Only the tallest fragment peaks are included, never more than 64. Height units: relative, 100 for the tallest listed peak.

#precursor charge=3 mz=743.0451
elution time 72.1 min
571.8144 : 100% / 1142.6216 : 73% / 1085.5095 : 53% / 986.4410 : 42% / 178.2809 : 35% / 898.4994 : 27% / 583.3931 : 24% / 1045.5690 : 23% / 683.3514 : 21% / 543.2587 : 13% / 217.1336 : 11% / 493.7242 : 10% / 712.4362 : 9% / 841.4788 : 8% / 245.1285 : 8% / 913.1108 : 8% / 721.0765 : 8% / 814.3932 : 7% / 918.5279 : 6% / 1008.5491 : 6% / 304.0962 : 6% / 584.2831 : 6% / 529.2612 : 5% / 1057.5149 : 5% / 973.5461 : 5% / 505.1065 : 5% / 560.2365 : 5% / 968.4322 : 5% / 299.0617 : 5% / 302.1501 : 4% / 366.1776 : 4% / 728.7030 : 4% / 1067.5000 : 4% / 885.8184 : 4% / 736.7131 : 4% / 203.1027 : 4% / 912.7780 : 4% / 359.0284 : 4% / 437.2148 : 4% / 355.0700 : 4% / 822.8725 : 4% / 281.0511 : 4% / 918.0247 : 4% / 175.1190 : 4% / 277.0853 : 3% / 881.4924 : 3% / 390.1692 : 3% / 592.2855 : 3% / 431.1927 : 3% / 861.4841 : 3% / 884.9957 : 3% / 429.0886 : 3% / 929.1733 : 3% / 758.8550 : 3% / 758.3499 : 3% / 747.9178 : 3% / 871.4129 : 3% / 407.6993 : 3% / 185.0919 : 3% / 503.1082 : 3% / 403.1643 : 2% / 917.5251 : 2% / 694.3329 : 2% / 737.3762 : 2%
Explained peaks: y_1 (175.1190), int. PF-CO (217.1336), int. PF (245.1285), int. PFG (302.1501), int. MGD (304.0962), b_3 (366.1776), int. VMGD (403.1643), b_7++ (407.6993), int. PFGE (431.1927), b_4 (437.2148), b_9++ (493.7242), b_10++ (543.2587), int. PFGEE (560.2365), y_10++ (571.8144), y_5 (583.3931), b_5 (584.2831), b_6 (683.3514), y_6 (712.4362), prec-NH3+++ (737.3762), b_14++ (758.3499), b_14++ M+1 (758.8550), b_7 (814.3932), b_15++ (822.8725), y_7 (841.4788), b_8 (871.4129), y_8 (898.4994), b_9-H2O (968.4322), b_9 (986.4410), y_9 (1045.5690), a_10 (1057.5149), b_10-H2O (1067.5000), b_10 (1085.5095), y_10 (1142.6216)
Possible sequences:
#1 EHVAFVMGDVPFGEEPVLVR (prob. 0.98)
Explained intensity: 76%; Cleavages seen: 14 of 19; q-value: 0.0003; Protein match: Riboflavin biosynthesis protein RibBA (ribBA, P17620); Location: 232-251; Measured neutral mass: 2226.113 Da

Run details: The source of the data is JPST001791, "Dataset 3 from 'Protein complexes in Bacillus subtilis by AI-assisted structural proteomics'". Sample: Bacillus subtilis subsp. subtilis str. 168. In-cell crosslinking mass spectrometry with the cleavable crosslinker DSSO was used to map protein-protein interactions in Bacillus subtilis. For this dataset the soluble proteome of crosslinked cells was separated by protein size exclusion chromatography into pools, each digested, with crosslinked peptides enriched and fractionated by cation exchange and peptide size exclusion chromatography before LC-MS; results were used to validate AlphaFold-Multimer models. Sample conditions: strain: 168; material: cells, soluble proteome; treatment: in-cell crosslinking with DSSO; extract: crosslinked peptides enriched by cation exchange and size exclusion chromatography. Peptides were generated by digestion with trypsin. The mass spectrometer used for acquisition was Orbitrap Fusion Lumos.